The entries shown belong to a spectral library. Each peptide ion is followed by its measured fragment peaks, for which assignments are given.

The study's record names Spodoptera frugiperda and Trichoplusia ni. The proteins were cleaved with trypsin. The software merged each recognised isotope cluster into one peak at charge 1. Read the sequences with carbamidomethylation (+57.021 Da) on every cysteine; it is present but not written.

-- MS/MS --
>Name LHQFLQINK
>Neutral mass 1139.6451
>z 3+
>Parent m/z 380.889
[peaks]
110.072=0.28 [imm H] 120.081=0.53 [imm F] 129.102=0.65 [y1-H2O]
130.086=0.29 [y1-NH3] 136.076=0.09 147.113=0.44 [y1]
157.134=0.16 166.061=0.11 175.119=0.20
187.144=0.38 196.144=0.12 197.129=0.18
209.091=0.12 214.155=0.08 223.156=0.08 [a2]
224.139=0.08 226.119=0.31 234.124=0.13
241.132=0.12 244.129=0.17 [y2-NH3] 249.645=0.23
251.150=0.87 [b2] 261.156=0.54 [y2] 266.125=0.09 [int. HQ]
294.118=0.07 322.187=0.08 362.180=0.09 [b3-NH3]
374.239=0.22 [y3] 379.209=1.00 [b3] 441.188=0.21
484.288=0.11 [y4-H2O] 485.272=0.47 [y4-NH3] 498.281=0.14 [a4]
502.298=0.11 [y4] 526.277=0.40 [b4] 548.283=0.11
575.340=0.08 611.366=0.10 646.378=0.16
913.452=0.09
Confidence in the match: 99%

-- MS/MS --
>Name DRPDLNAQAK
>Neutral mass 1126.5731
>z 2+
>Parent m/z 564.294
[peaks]
110.072=0.13 115.087=0.08 129.102=0.97 [y1-H2O]
130.086=0.58 [y1-NH3] 147.113=0.74 [y1] 200.103=0.15 [int. AQ]
200.139=0.17 [y2-H2O] 201.124=0.07 [y2-NH3] 213.087=0.11 [int. PD]
213.123=0.11 218.150=0.70 [y2] 226.119=0.14
255.109=0.54 [b2-NH3] 272.136=0.33 [b2] 284.160=0.08
328.198=0.10 [y3-H2O] 329.182=0.23 [y3-NH3] 417.246=0.09 [y4]
484.215=0.54 [b4] 569.305=0.08 [a5] 597.299=0.32 [b5]
644.373=0.11 [y6] 667.352=0.12 711.341=1.00 [b6]
737.363=0.19 754.384=0.39 [a7] 765.354=0.10 [b7-NH3]
782.379=0.85 [b7] 795.411=0.12 799.404=0.20
856.452=0.24 [y8] 882.442=0.30 [a8] 893.413=0.08 [b8-NH3]
910.437=0.53 [b8] 953.479=0.31 [a9] 981.474=0.18 [b9]
995.531=0.08 [y9-NH3] 1012.554=0.36 [y9] 1110.556=0.13
1127.584=0.72 [prec]
Confidence in the match: 99%

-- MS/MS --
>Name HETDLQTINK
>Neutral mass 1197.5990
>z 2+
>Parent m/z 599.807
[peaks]
110.072=1.00 [imm H] 129.102=0.45 [y1-H2O] 130.086=0.17 [y1-NH3]
138.066=0.04 147.113=0.24 [y1] 176.082=0.04
187.144=0.05 194.092=0.06 209.092=0.09
212.103=0.07 221.103=0.16 226.119=0.19
239.114=0.26 [a2] 242.150=0.04 [int. LQ] 243.146=0.04 [y2-H2O]
244.129=0.15 [y2-NH3] 246.181=0.07 249.098=0.34 [b2-H2O]
261.156=0.40 [y2] 267.109=0.63 [b2] 306.119=0.04
348.166=0.05 366.177=0.10 368.156=0.04 [b3]
374.240=0.07 [y3] 475.288=0.08 [y4] 483.183=0.16 [b4]
568.270=0.06 [a5] 596.267=0.20 [b5] 613.295=0.05
706.312=0.04 [b6-H2O] 721.372=0.04 724.325=0.18 [b6]
807.361=0.25 [b7-H2O] 825.372=0.09 [b7] 825.385=0.05
834.456=0.05 932.509=0.11 [y8] 1061.547=0.05 [y9]
1198.604=0.08 [prec]
Confidence in the match: 99%

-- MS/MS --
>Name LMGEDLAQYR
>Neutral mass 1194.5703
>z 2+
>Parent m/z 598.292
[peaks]
110.072=0.17 120.081=0.24 129.103=0.17
136.076=1.00 [imm Y] 143.118=0.16 147.113=0.10
169.134=0.99 171.077=0.10 171.113=0.08
173.129=0.15 175.119=0.33 [y1] 182.045=0.34
183.057=0.08 201.123=0.10 217.137=0.53 [a2]
245.132=0.10 [b2] 246.043=0.07 249.160=0.39
263.070=0.20 277.154=0.08 302.099=0.07 [int. GED]
307.143=0.29 338.181=0.10 [y2] 340.161=0.09
368.160=0.08 418.175=0.11 436.183=0.08
537.278=0.16 [y4] 538.343=0.08 551.212=0.11
650.362=0.30 [y5] 701.411=0.08 714.275=0.11
765.389=0.21 [y6] 830.453=0.09 851.416=0.08
918.363=0.23 951.453=0.80 [y8] 1032.512=0.28
1082.490=0.16 [y9]
Confidence in the match: 99%